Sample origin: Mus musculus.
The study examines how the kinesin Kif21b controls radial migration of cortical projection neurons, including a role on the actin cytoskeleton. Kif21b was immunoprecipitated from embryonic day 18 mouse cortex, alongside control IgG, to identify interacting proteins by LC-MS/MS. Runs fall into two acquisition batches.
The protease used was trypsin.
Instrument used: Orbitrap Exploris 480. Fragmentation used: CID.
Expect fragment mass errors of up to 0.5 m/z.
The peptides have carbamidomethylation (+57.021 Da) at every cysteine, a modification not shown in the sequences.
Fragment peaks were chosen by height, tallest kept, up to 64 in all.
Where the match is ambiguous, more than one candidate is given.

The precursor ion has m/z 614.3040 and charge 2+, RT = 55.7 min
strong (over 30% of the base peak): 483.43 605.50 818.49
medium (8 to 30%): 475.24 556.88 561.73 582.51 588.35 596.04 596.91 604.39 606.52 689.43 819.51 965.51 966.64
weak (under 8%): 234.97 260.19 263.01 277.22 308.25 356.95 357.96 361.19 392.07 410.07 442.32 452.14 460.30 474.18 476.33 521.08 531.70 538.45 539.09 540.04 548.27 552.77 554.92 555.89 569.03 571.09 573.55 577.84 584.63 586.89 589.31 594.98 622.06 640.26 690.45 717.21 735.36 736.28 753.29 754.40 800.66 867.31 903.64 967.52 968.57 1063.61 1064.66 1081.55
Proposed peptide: DFM[Oxidation]ETLNTLK [99%]
Modifications: oxidation on M3
Error: +6.6 ppm
Intensity explained: 69%
Bonds covered: 9 of 9
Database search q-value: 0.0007
Precursor neutral mass: 1226.593 Da
Stretches of unproven order: none
Peak labels: y2 (260.19), b2 (263.01), y3 (361.19), b3-H2O (392.07), b3 (410.07), y4 (475.24), y4 isotope (476.33), y8^2+ (483.43), b4-H2O (521.08), b4 (539.09), b4 isotope (540.04), y9^2+ (556.88), y5 (588.35), y5 isotope (589.31), precursor-H2O^2+ (605.50), b5 (640.26), y6 (689.43), y6 isotope (690.45), b6-H2O (735.36), b6-H2O isotope (736.28), b6 (753.29), b6 isotope (754.40), y7 (818.49), y7 isotope (819.51), b7 (867.31), y8 (965.51), y8 isotope (966.64), b9 (1081.55)